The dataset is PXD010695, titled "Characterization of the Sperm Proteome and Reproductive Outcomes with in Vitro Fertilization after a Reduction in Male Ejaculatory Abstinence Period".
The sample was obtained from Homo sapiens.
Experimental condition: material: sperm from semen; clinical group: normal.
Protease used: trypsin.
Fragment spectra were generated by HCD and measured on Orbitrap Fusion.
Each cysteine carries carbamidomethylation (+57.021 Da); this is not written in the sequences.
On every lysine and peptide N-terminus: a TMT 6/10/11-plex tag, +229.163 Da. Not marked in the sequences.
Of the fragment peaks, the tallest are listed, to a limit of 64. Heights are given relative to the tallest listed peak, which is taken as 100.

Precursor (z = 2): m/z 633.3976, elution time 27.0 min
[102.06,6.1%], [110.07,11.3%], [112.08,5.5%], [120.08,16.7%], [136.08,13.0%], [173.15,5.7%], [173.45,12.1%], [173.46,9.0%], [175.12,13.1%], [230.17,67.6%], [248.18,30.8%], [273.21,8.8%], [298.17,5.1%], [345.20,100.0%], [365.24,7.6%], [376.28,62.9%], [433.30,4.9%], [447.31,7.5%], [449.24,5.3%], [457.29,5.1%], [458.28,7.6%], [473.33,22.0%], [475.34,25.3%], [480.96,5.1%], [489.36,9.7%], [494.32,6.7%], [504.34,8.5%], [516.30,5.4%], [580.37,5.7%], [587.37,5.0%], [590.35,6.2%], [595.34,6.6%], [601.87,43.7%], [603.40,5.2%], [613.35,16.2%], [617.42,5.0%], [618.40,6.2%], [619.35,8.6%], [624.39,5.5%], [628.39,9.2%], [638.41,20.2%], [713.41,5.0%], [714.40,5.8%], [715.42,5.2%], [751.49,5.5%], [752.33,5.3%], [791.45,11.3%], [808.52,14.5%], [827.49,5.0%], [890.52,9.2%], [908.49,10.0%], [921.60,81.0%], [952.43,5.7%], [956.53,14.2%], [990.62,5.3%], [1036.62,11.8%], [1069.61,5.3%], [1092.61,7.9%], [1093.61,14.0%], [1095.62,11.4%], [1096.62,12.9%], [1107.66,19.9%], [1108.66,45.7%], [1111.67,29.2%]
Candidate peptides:
#1 N(deam)LGLYVK (prob. 99%)
Modifications: deamidation on N1; Calculated monoisotopic mass: 1264.7797 Da; Precursor error: +0.8 ppm; Share of listed intensity explained: 44%; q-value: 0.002; Precursor neutral mass: 1264.781 Da; Order taken from the database: none
Assignments: 136.08 imm(Y) | 230.17 whole tag | 345.20 b1 | 376.28 y1 | 458.28 b2 | 475.34 y2 | 624.39 p-H2O++ | 628.39 b4 | 638.41 y3 | 751.49 y4 | 791.45 b5 | 808.52 y5 | 890.52 b6 | 921.60 y6